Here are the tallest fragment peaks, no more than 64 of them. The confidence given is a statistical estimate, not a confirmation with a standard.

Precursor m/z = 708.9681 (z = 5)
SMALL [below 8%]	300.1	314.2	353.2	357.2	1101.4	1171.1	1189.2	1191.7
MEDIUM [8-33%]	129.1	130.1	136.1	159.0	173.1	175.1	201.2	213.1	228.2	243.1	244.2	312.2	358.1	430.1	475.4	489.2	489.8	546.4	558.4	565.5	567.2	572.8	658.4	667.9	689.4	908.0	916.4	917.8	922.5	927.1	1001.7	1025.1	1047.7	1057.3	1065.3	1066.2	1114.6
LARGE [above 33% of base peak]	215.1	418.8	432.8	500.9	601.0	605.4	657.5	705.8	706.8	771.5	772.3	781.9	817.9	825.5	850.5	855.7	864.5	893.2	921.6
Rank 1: LEVNRDHLLDELDHNWEVLAEPIQTVMRR
Match confidence: 0.99
Other contenders: none in contention
Mods: none
Elemental formula: C154H246N46O48S
Calculated monoisotopic mass: 3539.7943 Da
Measured neutral mass: 3539.804 Da
Identified fragments: y1 +R 175.1 | y8²⁺ 500.9 | y9²⁺ +E 565.5 | y10²⁺ +A 601.0 | y11²⁺ +L 657.5 | y13²⁺ +EV 771.5 | y15²⁺ +NW 921.6 | y17²⁺ +DH 1047.7 | y20³⁺ +DEL 817.9 | y22³⁺ +LL 893.2 | b2 +LE 243.1 | b7²⁺ 432.8 | b8²⁺ +L 489.2 | b11²⁺ +LDE 667.9 | b13²⁺ +LD 781.9 | b14²⁺ +H 850.5 | b15³⁺ +N 605.4 | b18²⁺ +WEV 1114.6 | b19²⁺ +L 1171.1 | a2 215.1 | y14²⁺ or b7 864.5 | immonium W 159.0

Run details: Proteolysis was carried out with trypsin. The spectra come from Orbitrap Fusion, and fragmentation was by HCD. MS2 resolution: low (0.5 m/z tolerance).